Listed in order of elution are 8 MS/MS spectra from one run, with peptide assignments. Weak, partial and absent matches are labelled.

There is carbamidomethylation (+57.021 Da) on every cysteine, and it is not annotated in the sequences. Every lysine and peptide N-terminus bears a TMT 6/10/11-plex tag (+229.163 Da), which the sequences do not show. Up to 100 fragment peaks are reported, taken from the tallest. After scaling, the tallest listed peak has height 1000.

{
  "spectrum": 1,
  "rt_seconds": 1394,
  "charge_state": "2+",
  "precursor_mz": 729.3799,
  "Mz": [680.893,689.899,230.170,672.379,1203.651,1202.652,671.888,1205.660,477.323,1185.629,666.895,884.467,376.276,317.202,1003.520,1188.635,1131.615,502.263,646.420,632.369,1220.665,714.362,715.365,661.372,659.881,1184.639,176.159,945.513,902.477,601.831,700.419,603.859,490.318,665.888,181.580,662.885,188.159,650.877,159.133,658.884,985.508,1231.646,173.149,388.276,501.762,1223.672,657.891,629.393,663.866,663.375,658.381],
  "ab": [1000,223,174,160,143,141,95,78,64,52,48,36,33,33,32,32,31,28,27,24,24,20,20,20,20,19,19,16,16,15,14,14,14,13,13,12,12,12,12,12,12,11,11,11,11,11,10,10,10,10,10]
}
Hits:
  SVS(+79.97)NDRNK, strong
Modified residues: phosphorylation on S3
Monoisotopic mass: 1456.7441 Da
Marked peaks:
  230.170 whole tag
  317.202 b1
  376.276 y1
  388.276 a2
  490.318 y2
  629.393 y3-NH3
  646.420 y3
  714.362 b5-H3PO4

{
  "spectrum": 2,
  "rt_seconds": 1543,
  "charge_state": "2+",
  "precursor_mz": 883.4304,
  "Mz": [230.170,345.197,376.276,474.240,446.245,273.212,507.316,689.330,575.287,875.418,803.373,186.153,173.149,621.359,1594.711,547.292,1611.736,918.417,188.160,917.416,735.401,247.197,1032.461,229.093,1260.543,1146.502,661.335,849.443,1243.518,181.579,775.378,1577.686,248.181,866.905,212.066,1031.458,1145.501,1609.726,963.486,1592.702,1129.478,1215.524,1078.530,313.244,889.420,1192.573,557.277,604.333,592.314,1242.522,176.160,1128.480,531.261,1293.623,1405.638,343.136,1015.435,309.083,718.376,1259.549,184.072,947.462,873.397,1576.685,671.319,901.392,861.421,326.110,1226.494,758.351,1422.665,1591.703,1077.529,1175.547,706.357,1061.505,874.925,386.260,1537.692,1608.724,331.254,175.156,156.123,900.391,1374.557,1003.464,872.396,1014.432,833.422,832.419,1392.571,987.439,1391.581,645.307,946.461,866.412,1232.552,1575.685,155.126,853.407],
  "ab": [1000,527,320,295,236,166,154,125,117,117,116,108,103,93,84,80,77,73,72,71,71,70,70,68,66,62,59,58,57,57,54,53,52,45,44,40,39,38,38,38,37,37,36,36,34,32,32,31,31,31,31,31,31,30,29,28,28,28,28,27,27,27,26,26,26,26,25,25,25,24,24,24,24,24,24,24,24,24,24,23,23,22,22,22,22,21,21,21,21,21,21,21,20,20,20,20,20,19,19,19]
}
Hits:
  DETNNNNNNMK, very strong
Modified residues: only the fixed ones
Monoisotopic mass: 1764.8467 Da
Marked peaks:
  229.093 internal NN
  230.170 whole tag
  343.136 internal NNN
  345.197 b1
  376.276 y1
  446.245 a2
  474.240 b2
  507.316 y2
  547.292 a3
  557.277 b3-H2O
  575.287 b3
  604.333 y3-NH3
  621.359 y3
  661.335 a4
  671.319 b4-H2O
  689.330 b4
  718.376 y4-NH3
  735.401 y4
  775.378 a5
  803.373 b5
  832.419 y5-NH3
  833.422 y5-NH3 iso1
  849.443 y5
  874.925 precursor-NH3 2+
  889.420 a6
  900.391 b6-NH3
  917.416 b6
  918.417 b6 iso1
  946.461 y6-NH3
  963.486 y6
  1003.464 a7
  1014.432 b7-NH3
  1031.458 b7
  1077.529 y7
  1128.480 b8-NH3
  1129.478 b8-NH3 iso1
  1145.501 b8
  1242.522 b9-NH3
  1259.549 b9

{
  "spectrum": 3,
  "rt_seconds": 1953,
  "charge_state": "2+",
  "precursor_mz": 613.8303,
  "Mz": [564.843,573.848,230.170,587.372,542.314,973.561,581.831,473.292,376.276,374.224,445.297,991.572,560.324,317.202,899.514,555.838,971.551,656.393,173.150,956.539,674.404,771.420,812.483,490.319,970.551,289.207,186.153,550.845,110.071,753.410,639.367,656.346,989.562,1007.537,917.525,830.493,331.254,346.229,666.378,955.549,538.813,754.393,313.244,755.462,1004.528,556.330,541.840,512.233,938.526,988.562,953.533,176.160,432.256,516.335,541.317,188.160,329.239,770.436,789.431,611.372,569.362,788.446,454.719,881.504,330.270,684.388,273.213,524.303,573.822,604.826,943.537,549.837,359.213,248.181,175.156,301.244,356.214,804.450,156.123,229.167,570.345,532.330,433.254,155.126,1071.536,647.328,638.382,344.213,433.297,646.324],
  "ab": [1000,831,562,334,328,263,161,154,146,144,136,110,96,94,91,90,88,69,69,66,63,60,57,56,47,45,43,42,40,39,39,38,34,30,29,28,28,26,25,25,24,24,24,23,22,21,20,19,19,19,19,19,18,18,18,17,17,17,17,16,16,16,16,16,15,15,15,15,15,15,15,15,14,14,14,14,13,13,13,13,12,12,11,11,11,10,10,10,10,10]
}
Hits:
  SGVS(+79.97)PNK, very strong
Modified residues: phosphorylation on S4
Monoisotopic mass: 1225.6473 Da
Marked peaks:
  230.170 whole tag
  289.207 a1
  317.202 b1
  346.229 a2
  356.214 b2-H2O
  374.224 b2
  376.276 y1
  445.297 a3
  473.292 b3
  490.319 y2
  542.314 b4-H3PO4
  564.843 precursor-H3PO4 2+
  569.362 y3-H2O
  570.345 y3-NH3
  587.372 y3
  604.826 precursor-H2O 2+
  639.367 b5-H3PO4
  656.393 y4-H3PO4
  753.410 b6-H3PO4
  755.462 y5-H3PO4
  812.483 y6-H3PO4

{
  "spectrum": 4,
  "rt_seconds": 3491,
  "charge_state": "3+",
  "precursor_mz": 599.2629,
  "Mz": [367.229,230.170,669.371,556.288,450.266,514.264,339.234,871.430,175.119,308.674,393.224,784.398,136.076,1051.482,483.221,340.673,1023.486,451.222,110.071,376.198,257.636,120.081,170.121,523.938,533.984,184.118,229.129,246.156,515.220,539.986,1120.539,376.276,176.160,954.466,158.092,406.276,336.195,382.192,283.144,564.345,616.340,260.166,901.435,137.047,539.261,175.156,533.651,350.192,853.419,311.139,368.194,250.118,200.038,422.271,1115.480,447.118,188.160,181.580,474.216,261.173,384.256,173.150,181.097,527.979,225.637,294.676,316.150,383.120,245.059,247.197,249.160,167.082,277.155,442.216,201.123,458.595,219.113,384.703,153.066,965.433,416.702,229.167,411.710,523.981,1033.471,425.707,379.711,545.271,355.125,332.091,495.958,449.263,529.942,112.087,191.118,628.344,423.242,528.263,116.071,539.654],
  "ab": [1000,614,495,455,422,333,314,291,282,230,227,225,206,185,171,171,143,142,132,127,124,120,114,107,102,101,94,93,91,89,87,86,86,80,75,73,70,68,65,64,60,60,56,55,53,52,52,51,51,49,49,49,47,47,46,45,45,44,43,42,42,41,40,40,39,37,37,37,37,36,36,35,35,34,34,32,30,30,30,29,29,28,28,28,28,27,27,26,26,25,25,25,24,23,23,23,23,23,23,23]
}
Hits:
  HM(+15.99)PS(+79.97)M(+15.99)SDLYFAR, very strong
Modified residues: oxidation on M2, phosphorylation on S4 and oxidation on M5
Monoisotopic mass: 1794.7673 Da
Marked peaks:
  110.071 imm H
  112.087 imm R-NH3
  120.081 imm F
  136.076 imm Y
  158.092 y1-NH3
  175.119 y1
  184.118 b1 2+
  191.118 internal FA-CO
  219.113 internal FA
  229.129 y2-NH3
  230.170 whole tag
  246.156 y2
  249.160 internal LY-CO
  257.636 b2 2+
  277.155 internal LY
  283.144 internal YF-CO
  311.139 internal YF
  316.150 internal SDL
  339.234 a1
  340.673 b4-H3PO4 2+
  367.229 b1
  376.198 y3-NH3
  393.224 y3
  450.266 b2-CH4SO
  514.264 b2
  515.220 b7-H3PO4 2+
  539.261 y4-NH3
  556.288 y4
  669.371 y5
  784.398 y6
  853.419 y7-H2O
  871.430 y7
  954.466 y8-CH4SO

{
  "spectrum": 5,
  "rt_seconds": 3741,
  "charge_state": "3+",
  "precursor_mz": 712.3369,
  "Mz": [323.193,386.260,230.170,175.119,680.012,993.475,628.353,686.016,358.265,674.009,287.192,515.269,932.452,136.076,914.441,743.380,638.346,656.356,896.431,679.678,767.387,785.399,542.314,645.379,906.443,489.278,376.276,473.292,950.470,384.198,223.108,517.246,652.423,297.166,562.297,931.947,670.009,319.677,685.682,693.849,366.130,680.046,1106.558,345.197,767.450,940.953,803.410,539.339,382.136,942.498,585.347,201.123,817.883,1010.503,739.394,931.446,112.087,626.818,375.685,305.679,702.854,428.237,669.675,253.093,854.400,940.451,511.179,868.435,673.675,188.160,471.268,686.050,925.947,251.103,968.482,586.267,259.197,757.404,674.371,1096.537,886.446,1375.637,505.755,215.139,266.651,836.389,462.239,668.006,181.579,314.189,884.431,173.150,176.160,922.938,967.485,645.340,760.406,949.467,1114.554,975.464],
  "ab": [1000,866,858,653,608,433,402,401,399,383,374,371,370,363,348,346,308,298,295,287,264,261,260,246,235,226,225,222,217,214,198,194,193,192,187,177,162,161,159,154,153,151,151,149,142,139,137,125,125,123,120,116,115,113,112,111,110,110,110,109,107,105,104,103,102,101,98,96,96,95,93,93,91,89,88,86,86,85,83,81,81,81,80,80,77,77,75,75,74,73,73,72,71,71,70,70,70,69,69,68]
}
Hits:
  GVSS(+79.97)NEELSYDLSNRR, very strong
Modified residues: phosphorylation on S4
Monoisotopic mass: 2133.9895 Da
Marked peaks:
  112.087 imm R-NH3
  136.076 imm Y
  175.119 y1
  201.123 internal LS
  223.108 internal SY-CO
  230.170 whole tag
  251.103 internal SY
  259.197 a1
  266.651 y4 2+
  287.192 b1
  323.193 y5 2+
  358.265 a2
  366.130 internal SYD
  386.260 b2
  428.237 y3-NH3
  462.239 y7 2+
  471.268 internal LSNR
  473.292 b3
  505.755 y8 2+
  515.269 y4-NH3
  542.314 b4-H3PO4
  562.297 y9 2+
  626.818 y10 2+
  628.353 y5-NH3
  645.379 y5
  656.356 b5-H3PO4
  679.678 precursor-H3PO4 3+
  680.012 precursor-H3PO4 3+ iso1
  743.380 y6-NH3
  760.406 y6
  785.399 b6-H3PO4
  906.443 y7-NH3
  914.441 b7-H3PO4
  993.475 y8-NH3
  1010.503 y8
  1106.558 y9-NH3
  1114.554 b9-H3PO4

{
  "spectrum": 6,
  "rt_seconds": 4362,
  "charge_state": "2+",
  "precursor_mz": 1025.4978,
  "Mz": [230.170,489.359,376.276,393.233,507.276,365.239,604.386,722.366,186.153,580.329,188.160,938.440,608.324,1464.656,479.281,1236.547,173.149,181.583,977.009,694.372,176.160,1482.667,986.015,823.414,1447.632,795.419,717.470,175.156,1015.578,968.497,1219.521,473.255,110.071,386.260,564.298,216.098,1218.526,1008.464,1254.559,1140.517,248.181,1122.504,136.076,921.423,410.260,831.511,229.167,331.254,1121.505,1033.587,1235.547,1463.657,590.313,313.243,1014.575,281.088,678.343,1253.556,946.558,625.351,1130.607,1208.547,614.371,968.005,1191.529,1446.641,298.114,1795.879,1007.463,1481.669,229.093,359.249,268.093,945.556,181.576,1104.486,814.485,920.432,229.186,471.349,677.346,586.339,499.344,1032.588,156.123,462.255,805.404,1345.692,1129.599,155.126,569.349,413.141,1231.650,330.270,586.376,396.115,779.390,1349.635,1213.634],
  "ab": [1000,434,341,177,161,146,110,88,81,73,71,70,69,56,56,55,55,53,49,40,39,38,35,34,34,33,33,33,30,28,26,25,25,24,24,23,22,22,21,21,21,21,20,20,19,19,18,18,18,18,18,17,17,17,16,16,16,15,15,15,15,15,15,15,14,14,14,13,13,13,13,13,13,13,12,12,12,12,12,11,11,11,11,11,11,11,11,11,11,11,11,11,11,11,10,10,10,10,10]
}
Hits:
  YNTNTDS(+79.97)NNIDIK, very strong
Modified residues: phosphorylation on S7
Monoisotopic mass: 2048.9822 Da
Marked peaks:
  136.076 imm Y
  216.098 internal NT
  229.093 internal NN
  230.170 whole tag
  359.249 y1-NH3
  365.239 a1
  376.276 y1
  393.233 b1
  471.349 y2-H2O
  479.281 a2
  489.359 y2
  507.276 b2
  580.329 a3
  586.376 y3-H2O
  590.313 b3-H2O
  604.386 y3
  608.324 b3
  694.372 a4
  717.470 y4
  722.366 b4
  795.419 a5
  805.404 b5-H2O
  814.485 y5-NH3
  823.414 b5
  831.511 y5
  920.432 b6-H2O
  921.423 b6-NH3
  938.440 b6
  945.556 y6
  946.558 y6 iso1
  1007.463 b7-H3PO4
  1014.575 y7-H3PO4
  1121.505 b8-H3PO4
  1122.504 b8-H3PO4 iso1
  1129.599 y8-H3PO4
  1130.607 y8-H3PO4 iso1
  1235.547 b9-H3PO4
  1463.657 b11-H3PO4

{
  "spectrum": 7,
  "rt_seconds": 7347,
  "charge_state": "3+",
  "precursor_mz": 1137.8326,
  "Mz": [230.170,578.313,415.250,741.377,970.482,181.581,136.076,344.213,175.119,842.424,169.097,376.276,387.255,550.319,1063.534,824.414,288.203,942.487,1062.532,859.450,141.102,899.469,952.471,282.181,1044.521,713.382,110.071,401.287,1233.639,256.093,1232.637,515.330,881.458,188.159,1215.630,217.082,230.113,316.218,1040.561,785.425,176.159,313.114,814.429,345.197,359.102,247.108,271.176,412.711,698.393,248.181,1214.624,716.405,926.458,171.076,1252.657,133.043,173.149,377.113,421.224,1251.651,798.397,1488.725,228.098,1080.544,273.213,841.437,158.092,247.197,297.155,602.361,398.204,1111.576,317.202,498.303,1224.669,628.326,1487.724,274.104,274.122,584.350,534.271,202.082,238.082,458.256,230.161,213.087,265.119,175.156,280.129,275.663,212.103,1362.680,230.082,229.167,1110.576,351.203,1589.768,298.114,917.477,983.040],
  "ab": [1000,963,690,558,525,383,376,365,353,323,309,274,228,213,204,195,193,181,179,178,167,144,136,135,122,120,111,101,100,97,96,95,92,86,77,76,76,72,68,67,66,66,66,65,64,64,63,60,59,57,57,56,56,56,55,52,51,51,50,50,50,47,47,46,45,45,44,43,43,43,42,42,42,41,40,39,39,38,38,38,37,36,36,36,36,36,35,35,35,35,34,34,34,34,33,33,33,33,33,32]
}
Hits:
  NAYYTQPALCTDTGS(+79.97)EGIYNS(+79.97)NSNIIR, weak
  NAYYTQPALCTDT(+79.97)GSEGIYNS(+79.97)NSNIIR, very weak
  NAYYTQPALCT(+79.97)DTGSEGIYNS(+79.97)NSNIIR, very weak
The fragments leave the site open.
Marked peaks for the leading candidate:
  133.043 imm C(cam)
  136.076 imm Y
  141.102 internal PA-CO
  158.092 y1-NH3
  169.097 internal PA
  175.119 y1
  202.082 internal NS
  212.103 internal TQ-H2O
  217.082 internal TD
  230.113 internal TQ
  230.170 whole tag
  247.108 internal YT-H2O
  256.093 internal DTG-H2O
  265.119 internal YT
  271.176 y2-NH3
  274.104 internal DTG
  274.122 internal LC
  282.181 internal PAL
  288.203 y2
  297.155 internal QPA
  316.218 a1
  344.213 b1
  359.102 internal CTD-H2O
  377.113 internal CTD
  387.255 a2
  398.204 internal TQPA
  401.287 y3
  415.250 b2
  498.303 y4-NH3
  515.330 y4
  550.319 a3
  578.313 b3
  584.350 y5-H2O
  602.361 y5
  698.393 y6-H2O
  713.382 a4
  716.405 y6
  741.377 b4
  785.425 y7-H3PO4
  814.429 a5
  824.414 b5-H2O
  842.424 b5
  899.469 y8-H3PO4
  942.487 a6
  952.471 b6-H2O
  970.482 b6
  1062.532 y9-H3PO4
  1063.534 y9-H3PO4 iso1
  1232.637 y11-H3PO4
  1233.639 b9-H2O
  1251.651 b9
  1252.657 b9 iso1

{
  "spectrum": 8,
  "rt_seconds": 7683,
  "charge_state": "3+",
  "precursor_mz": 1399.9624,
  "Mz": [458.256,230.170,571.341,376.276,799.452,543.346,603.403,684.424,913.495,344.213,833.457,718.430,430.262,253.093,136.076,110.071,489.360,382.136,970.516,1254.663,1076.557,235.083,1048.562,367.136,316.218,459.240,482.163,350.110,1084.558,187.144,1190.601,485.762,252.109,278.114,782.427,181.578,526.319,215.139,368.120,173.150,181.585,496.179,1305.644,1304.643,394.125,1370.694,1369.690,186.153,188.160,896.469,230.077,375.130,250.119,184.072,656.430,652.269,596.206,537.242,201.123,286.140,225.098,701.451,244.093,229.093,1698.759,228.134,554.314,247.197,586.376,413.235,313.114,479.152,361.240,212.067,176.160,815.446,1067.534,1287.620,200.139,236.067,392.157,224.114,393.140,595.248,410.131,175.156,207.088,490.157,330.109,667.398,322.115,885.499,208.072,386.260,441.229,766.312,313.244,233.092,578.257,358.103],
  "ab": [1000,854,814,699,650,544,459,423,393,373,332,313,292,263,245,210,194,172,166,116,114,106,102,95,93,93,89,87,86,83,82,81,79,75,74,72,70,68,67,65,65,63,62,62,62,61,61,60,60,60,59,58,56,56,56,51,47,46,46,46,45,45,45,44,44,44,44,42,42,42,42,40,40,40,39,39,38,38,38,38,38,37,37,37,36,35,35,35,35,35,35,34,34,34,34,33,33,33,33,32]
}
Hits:
  NNIIDNYNNYDDINS(+79.97)S(+79.97)NEITIDGLNHDDNIK, very weak
  NNIIDNYNNY(+79.97)DDINS(+79.97)SNEITIDGLNHDDNIK, very weak
  NNIIDNYNNY(+79.97)DDINSS(+79.97)NEITIDGLNHDDNIK, very weak
  NNIIDNYNNYDDINS(+79.97)SNEIT(+79.97)IDGLNHDDNIK, very weak
The fragments leave the site open.
Marked peaks for the leading candidate:
  110.071 imm H
  136.076 imm Y
  187.144 internal IT-CO
  200.139 internal NI-CO
  215.139 internal IT
  224.114 internal NH-CO
  225.098 internal HD-CO
  228.134 internal NI
  229.093 internal NN
  230.077 internal DN
  230.170 whole tag
  244.093 internal NE
  250.119 internal NY-CO
  252.109 internal NH
  253.093 internal HD
  278.114 internal NY
  286.140 internal IDG
  316.218 a1
  344.213 b1
  367.136 internal NHD
  368.120 internal HDD
  376.276 y1
  392.157 internal NYN
  393.140 internal DNY
  394.125 internal YDD
  430.262 a2
  441.229 b2-NH3
  458.256 b2
  482.163 internal NHDD
  485.762 y6 2+
  489.360 y2
  543.346 a3
  554.314 b3-NH3
  571.341 b3
  586.376 y3-NH3
  603.403 y3
  656.430 a4
  667.398 b4-NH3
  684.424 b4
  718.430 y4
  782.427 b5-NH3
  799.452 b5
  815.446 y5-H2O
  833.457 y5
  885.499 a6
  896.469 b6-NH3
  913.495 b6
  970.516 y6
  1048.562 a7
  1067.534 y7-NH3
  1076.557 b7
  1084.558 y7
  1190.601 b8
  1254.663 y9
  1287.620 b9-NH3
  1304.643 b9
  1305.644 b9 iso1
  1369.690 y10
  1370.694 y10 iso1

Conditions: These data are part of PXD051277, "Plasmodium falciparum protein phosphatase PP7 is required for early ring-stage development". The sample under study is from Plasmodium falciparum 3D7. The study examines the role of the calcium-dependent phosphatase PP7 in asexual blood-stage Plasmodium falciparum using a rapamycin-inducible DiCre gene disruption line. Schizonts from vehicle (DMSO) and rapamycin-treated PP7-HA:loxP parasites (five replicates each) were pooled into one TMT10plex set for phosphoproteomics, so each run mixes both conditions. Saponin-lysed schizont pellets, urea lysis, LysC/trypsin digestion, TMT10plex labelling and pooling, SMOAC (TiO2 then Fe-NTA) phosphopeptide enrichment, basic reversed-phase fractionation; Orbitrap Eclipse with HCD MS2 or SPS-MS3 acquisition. The sample: strain: 3D7 DiCre PP7-HA:loxP; material: schizonts (saponin-lysed parasite pellet); medium: RPMI 1640 with Albumax II in human erythrocytes; extract: SMOAC phosphopeptide enrichment, basic reversed-phase fractionation; tmt channels: vehicle (DMSO) vs rapamycin-induced PP7 disruption, 5 each; fraction: fraction 4. The proteins had been digested by trypsin. Measured on Orbitrap Eclipse (HCD).